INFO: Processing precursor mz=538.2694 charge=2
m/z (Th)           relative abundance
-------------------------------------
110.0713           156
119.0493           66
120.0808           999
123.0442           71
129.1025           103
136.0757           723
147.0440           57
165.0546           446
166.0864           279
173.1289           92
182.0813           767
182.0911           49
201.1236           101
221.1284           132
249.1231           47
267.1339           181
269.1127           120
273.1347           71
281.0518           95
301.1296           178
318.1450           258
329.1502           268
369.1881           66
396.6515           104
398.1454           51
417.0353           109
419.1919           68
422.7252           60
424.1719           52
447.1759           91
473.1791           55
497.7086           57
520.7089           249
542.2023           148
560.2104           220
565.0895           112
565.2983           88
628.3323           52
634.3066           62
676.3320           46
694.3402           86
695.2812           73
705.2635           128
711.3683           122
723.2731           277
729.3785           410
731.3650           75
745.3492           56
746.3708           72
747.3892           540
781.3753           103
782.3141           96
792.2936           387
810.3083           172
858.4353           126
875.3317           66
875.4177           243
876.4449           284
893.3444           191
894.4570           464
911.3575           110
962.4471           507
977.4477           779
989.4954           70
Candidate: LSEKSTTFY (99%)
Calculated mass: 1074.5233 Da | Error: +0.8 ppm | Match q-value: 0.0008 | Protein match: Mucin-12 (MUC12, Q9UKN1) | Organism: Homo sapiens | Order taken from the database: K4-T7
Fragment annotation: immonium F (120.0808); y1 (182.0813); immonium Y (136.0757); b7 (747.3892); y8 (962.4471); b8 (894.4570); b7-H2O (729.3785); b8-H2O (876.4449); y2 (329.1502); y7 (875.4177); internal TF-CO (221.1284); b2 (201.1236); a2 (173.1289); y6 (746.3708); b6-H2O (628.3323); internal TF (249.1231)
Looks chimeric with: HYDGSYSTF (2+, m/z 538.72): y1 (166.0864); y2 (267.1339); b2 (301.1296); b4 (473.1791); b5 (560.2104); b6 (723.2731); b7 (810.3083); b8 (911.3575)

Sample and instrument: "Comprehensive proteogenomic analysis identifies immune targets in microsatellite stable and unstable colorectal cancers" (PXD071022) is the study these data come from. The sample analysed here came from Homo sapiens. HLA class I immunopeptidomics of primary colorectal tumours was combined with matched RNA-seq. The aim was to find tumour-associated and aberrantly expressed tumour-specific antigens, and to test whether microsatellite-stable tumours are antigen poor compared with microsatellite-unstable ones. Each tumour gave one immunoprecipitation, injected twice. Peptides analyzed as is, no protease digest. Measured on Orbitrap Ascend.